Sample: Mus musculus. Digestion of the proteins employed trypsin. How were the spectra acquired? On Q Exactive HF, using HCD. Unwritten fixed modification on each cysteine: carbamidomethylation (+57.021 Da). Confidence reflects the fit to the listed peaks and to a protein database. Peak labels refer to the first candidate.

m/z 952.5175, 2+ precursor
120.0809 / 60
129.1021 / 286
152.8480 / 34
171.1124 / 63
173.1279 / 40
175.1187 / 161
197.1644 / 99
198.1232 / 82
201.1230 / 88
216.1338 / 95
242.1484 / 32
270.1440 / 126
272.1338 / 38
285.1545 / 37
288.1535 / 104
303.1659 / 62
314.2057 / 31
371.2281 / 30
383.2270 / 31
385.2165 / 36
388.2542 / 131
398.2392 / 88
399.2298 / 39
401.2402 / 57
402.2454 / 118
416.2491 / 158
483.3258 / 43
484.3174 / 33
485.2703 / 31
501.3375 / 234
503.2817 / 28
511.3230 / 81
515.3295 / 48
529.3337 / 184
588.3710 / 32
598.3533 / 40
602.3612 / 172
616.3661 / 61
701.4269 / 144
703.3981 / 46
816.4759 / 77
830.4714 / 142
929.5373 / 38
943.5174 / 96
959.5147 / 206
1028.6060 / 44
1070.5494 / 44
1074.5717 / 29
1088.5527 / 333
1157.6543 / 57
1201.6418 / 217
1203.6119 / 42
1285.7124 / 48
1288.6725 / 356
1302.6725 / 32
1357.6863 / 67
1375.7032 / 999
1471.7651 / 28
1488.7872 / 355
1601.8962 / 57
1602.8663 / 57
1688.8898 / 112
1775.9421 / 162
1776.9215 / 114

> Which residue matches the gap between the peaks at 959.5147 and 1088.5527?
Peak-to-peak difference 129.0380; matches glutamate (E), residue mass 129.0426.

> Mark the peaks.
y12 at 1375.7032, y11 at 1288.6725, y13 at 1488.7872, y9 at 1088.5527, a5 at 501.3375, y10 at 1201.6418, y8 at 959.5147, b5 at 529.3337, y5 at 602.3612, y16 at 1775.9421, y1 at 175.1187, b4 at 416.2491, y6 at 701.4269, y7 at 830.4714, a4 at 388.2542, int SSL-H2O at 270.1440, y3 at 402.2454, y15 at 1688.8898, int SSL at 288.1535, parent-H2O++ at 943.5174, b2 at 216.1338, int SL at 201.1230, b4-H2O at 398.2392, b2-H2O at 198.1232, b5-H2O at 511.3230, b8 at 816.4759, y12-H2O at 1357.6863, b3 at 303.1659, b6 at 616.3661, int SSLI at 401.2402, y4 at 515.3295, b7 at 703.3981, y9-H2O at 1070.5494, b11 at 1203.6119, b6-H2O at 598.3533, int SL-CO at 173.1279, y2-NH3 at 272.1338, b3-H2O at 285.1545, y3-NH3 at 385.2165, a6 at 588.3710, b12 at 1302.6725, int SLI at 314.2057, b10 at 1074.5717, y13-NH3 at 1471.7651

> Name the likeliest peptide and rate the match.
#1 KSSLISSLEEEVSILNR (99%)

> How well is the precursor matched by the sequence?
m/z (calc) = 952.5204; error = -3.0 ppm.

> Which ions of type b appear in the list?
b2, b3, b4, b5, b6, b7, b8, b10, b11 and b12.